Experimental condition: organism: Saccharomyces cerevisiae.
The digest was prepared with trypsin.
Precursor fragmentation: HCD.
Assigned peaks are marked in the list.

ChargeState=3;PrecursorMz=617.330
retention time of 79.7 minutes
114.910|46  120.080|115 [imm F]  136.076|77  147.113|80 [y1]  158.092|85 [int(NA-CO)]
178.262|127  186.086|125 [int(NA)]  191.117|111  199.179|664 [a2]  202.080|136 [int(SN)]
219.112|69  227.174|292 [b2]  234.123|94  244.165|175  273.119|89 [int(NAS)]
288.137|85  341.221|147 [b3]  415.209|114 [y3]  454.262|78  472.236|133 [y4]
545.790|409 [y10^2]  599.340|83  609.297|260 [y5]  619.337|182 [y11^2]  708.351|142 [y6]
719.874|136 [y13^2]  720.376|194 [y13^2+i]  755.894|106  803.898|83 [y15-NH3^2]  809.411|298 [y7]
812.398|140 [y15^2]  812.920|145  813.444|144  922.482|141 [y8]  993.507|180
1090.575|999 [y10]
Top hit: LLNASNFPAITVHGHMK (confidence 99%)
Modifications: none
Theoretical neutral mass: 1848.9669 Da
Explained intensity: 77%
Bond coverage: 12 of 16
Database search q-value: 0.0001